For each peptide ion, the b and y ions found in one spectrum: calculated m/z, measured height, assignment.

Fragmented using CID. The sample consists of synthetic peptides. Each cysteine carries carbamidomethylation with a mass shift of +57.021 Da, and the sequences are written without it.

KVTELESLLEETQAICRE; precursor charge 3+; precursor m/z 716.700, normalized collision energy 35
228.171	1	b2
232.600	1	y3 2+
286.176	1	b5 2+
289.142	1	y4 2+
304.162	14	y2
329.218	2	b3
388.690	1	y6 2+
394.213	1	b7 2+
439.213	4	y7 2+
450.755	3	b8 2+
458.261	4	b4
464.192	56	y3
503.735	3	y8 2+
507.298	6	b9 2+
568.256	5	y9 2+
571.345	12	b5
571.819	12	b10 2+
577.276	40	y4
624.798	7	y10 2+
636.340	11	b11 2+
648.313	34	y5
681.340	9	y11 2+
686.864	16	b12 2+
700.388	19	b6
750.893	13	b13 2+
776.372	13	y6
786.412	52	b14 2+
787.420	18	b7
789.377	3	y13 2+
842.954	68	b15 2+
877.420	10	y7
900.504	10	b8
910.441	4	y15 2+
922.969	27	b16 2+
960.965	3	y16 2+
1001.020	100	b17 2+
1006.462	4	y8
1010.499	16	y17 2+
1013.588	8	b9
1135.505	2	y9
1142.630	5	b10
1248.589	1	y10
1271.673	3	b11
1372.721	1	b12
1500.779	1	b13
1571.816	1	b14
1684.900	1	b15

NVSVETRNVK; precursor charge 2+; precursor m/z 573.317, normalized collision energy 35
214.119	21	b2
246.181	3	y2
301.151	4	b3
360.224	3	y3
373.711	2	y6 2+
393.709	1	b7 2+
400.219	1	b4
423.246	4	y7 2+
450.730	4	b8 2+
466.762	91	y8 2+
500.265	6	b9 2+
516.296	15	y9 2+
516.325	15	y4
529.262	4	b5
617.373	28	y5
630.309	1	b6
746.416	44	y6
786.410	16	b7
845.484	25	y7
900.453	14	b8
932.516	100	y8
999.522	31	b9
1031.584	1	y9

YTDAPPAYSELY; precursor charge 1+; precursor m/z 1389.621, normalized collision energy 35
451.182	1	b4
511.240	1	y4
548.235	1	b5
645.288	6	b6
674.303	1	y5
716.325	6	b7
745.340	1	y6
842.393	4	y7
879.388	18	b8
939.446	100	y8
966.420	4	b9
1010.483	9	y9
1095.463	10	b10
1125.510	2	y10
1208.547	37	b11
1226.558	1	y11

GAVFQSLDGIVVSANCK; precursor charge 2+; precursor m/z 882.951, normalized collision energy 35
307.143	4	y2
375.203	7	b4
421.186	9	y3
474.253	2	y9 2+
492.223	9	y4
503.261	3	b5
531.766	1	y10 2+
579.255	62	y5
590.293	7	b6
678.324	38	y6
695.853	8	y13 2+
703.377	10	b7
769.388	37	y14 2+
777.392	51	y7
818.404	24	b8
854.440	100	y16 2+
875.426	2	b9
890.476	4	y8
947.498	25	y9
988.510	20	b10
1062.525	27	y10
1087.578	20	b11
1175.609	15	y11
1186.647	45	b12
1262.641	19	y12
1273.679	8	b13
1344.716	7	b14
1390.699	8	y13
1458.759	37	b15
1537.768	3	y14
1618.789	8	b16
1636.836	2	y15

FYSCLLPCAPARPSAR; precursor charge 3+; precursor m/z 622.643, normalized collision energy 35
175.119	1	y1
246.156	2	y2
311.139	9	b2
329.193	1	y6 2+
333.188	1	y3
398.171	5	b3
413.238	3	y8 2+
430.241	4	y4
493.253	4	y9 2+
541.780	87	y10 2+
558.202	9	b4
586.342	26	y5
598.322	57	y11 2+
654.864	34	y12 2+
657.379	2	y6
671.286	10	b5
718.844	5	b12 2+
734.879	24	y13 2+
754.432	4	y7
767.371	6	b13 2+
778.395	100	y14 2+
784.370	20	b6
810.887	3	b14 2+
825.469	3	y8
846.405	4	b15 2+
859.927	5	y15 2+
881.423	7	b7
985.500	1	y9
1041.453	4	b8
1082.552	1	y10
1112.490	1	b9

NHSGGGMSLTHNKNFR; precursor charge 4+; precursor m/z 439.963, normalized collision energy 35
175.119	1	y1
198.585	1	b4 2+
218.619	1	y3 2+
227.096	1	b5 2+
252.109	3	b2
255.606	1	b6 2+
272.481	1	y6 3+
306.163	1	y7 3+
321.127	3	b7 2+
322.187	1	y2
339.141	1	b3
339.688	4	y5 2+
343.858	4	y8 3+
360.494	1	b11 3+
364.643	4	b8 2+
372.868	30	y9 3+
396.163	1	b4
398.509	3	b12 3+
408.217	6	y6 2+
416.549	7	y10 3+
421.185	2	b9 2+
436.230	1	y3
441.207	1	b13 3+
453.184	2	b5
454.563	2	y12 3+
458.741	27	y7 2+
471.709	1	b10 2+
473.570	2	y13 3+
479.221	1	b14 3+
502.581	9	y14 3+
510.206	24	b6
515.283	28	y8 2+
528.244	1	b15 3+
540.238	1	b11 2+
548.267	2	y15 3+
558.799	100	y9 2+
564.325	1	y4
597.259	1	b12 2+
624.319	4	y10 2+
641.246	10	b7
652.830	1	y11 2+
661.307	1	b13 2+
678.368	1	y5
681.341	1	y12 2+
709.852	1	y13 2+
718.328	1	b14 2+
728.278	2	b8
753.368	1	y14 2+
815.427	1	y6
841.362	1	b9
916.475	1	y7
942.410	1	b10

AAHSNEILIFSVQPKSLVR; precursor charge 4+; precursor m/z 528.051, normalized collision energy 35
175.119	1	y1
184.090	1	b4 2+
194.139	1	y3 2+
201.471	1	y5 3+
241.111	1	b5 2+
274.187	1	y2
276.508	1	y7 3+
280.140	1	b3
301.703	1	y5 2+
305.633	1	b6 2+
309.531	1	y8 3+
338.542	1	y9 3+
350.229	1	y6 2+
362.175	20	b7 2+
367.172	1	b4
387.564	17	y10 3+
414.259	2	y7 2+
418.717	57	b8 2+
425.259	40	y11 3+
462.954	27	y12 3+
463.793	27	y8 2+
474.303	1	y4
475.259	40	b9 2+
481.215	1	b5
500.648	3	y13 3+
507.309	49	y9 2+
543.663	1	y14 3+
548.793	7	b10 2+
580.843	100	y10 2+
581.677	94	y15 3+
592.309	9	b11 2+
602.398	1	y5
610.258	11	b6
612.672	1	b17 3+
637.385	54	y11 2+
645.695	1	b18 3+
656.374	1	y17 3+
680.053	1	y18 3+
693.927	68	y12 2+
699.451	1	y6
723.342	22	b7
750.469	1	y13 2+
814.990	1	y14 2+
818.446	1	b15 2+
827.510	1	y7
836.426	30	b8
926.578	1	y8
949.510	5	b9
968.039	1	b18 2+
1160.679	1	y10